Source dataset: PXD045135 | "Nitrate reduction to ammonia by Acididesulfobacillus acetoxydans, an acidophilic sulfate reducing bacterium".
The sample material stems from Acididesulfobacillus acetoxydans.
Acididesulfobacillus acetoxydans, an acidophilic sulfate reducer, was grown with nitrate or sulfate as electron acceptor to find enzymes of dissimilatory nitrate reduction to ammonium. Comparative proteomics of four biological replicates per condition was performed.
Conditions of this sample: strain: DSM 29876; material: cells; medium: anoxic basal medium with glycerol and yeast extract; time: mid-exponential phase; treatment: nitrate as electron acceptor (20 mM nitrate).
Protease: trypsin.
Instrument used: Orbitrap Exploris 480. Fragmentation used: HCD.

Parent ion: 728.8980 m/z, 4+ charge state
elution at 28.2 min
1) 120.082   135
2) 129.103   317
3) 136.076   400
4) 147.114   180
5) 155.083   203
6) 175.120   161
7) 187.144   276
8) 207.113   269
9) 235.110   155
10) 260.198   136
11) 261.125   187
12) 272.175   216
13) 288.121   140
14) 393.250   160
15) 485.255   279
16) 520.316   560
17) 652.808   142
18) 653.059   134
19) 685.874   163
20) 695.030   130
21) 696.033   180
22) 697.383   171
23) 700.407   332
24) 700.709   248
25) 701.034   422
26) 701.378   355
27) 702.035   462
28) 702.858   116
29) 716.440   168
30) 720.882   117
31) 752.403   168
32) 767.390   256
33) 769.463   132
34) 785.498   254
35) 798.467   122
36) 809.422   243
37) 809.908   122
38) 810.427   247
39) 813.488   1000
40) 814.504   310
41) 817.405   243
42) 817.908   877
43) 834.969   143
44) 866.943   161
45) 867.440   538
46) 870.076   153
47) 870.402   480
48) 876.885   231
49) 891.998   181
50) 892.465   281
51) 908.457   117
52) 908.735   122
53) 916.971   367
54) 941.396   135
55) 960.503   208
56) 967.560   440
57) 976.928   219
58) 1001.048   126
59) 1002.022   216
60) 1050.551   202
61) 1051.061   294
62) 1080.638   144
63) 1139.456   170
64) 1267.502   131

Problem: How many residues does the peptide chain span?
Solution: Residue count: 26.

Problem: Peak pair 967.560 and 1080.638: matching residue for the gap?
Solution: Measured gap 113.078 versus residue mass 113.084: a match to leucine or isoleucine (L/I).

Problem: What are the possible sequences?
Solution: TILRDTLPGISQNAVMNKDEPVPYIK
Assignment confidence: 0.99

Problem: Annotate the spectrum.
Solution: 147.114: y_1, 260.198: y_2, 520.316: y_4, 716.440: y_6, 960.503: y_8, 752.403: y_13 2+, 809.422: y_14 2+, 916.971: y_16 2+, 1002.022: y_18 2+, 1050.551: y_19 2+, 700.709: y_19 3+, 810.427: y_22 3+, 700.407: b_6, 813.488: b_7, 967.560: b_9, 1080.638: b_10, 129.103: y_1-H2O, 908.457: y_16-NH3 2+, 187.144: a_2, 785.498: a_7, 136.076: immonium Y, 1051.061: y_19 2+ iso1

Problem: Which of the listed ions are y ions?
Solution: y1, y2, y4, y6, y8, y13, y14, y16, y18, y19 and y22.

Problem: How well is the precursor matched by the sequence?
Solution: Error in ppm: +5.2 (calculated m/z 728.8942).